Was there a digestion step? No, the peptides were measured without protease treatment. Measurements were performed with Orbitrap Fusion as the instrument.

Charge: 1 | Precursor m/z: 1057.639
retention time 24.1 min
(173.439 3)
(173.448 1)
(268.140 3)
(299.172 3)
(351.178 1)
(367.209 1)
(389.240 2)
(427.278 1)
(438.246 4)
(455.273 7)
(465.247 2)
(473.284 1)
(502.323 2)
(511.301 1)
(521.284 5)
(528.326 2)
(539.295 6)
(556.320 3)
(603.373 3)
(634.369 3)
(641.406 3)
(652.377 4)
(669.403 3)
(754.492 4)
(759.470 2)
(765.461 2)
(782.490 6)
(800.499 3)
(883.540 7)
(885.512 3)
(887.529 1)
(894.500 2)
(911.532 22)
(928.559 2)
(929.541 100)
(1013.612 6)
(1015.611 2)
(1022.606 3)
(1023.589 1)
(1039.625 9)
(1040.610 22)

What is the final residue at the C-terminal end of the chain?
Lysine, K.

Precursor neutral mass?
1056.632 Da, obtained as 1 × (m/z − 1.00728).

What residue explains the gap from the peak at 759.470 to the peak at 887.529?
Measured gap 128.059 versus residue mass 128.059: a match to glutamine (Q).

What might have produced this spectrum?
AVQRTLLEK - 99%

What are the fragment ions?
389.240 is y3; 502.323 is y4; 603.373 is y5; 759.470 is y6; 887.529 is y7; 299.172 is b3; 455.273 is b4; 556.320 is b5; 669.403 is b6; 782.490 is b7; 911.532 is b8; 438.246 is b4-NH3; 539.295 is b5-NH3; 652.377 is b6-NH3; 765.461 is b7-NH3; 894.500 is b8-NH3; 427.278 is a4; 528.326 is a5; 641.406 is a6; 754.492 is a7; 883.540 is a8; 1039.625 is prec-H2O; 1040.610 is prec-NH3

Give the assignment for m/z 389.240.
You are looking at y3 at m/z 389.240, which corresponds to the last 3 residues (LEK), charge 1+.

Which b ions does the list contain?
b3, b4, b5, b6, b7 and b8.

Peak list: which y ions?
y3, y4, y5, y6 and y7.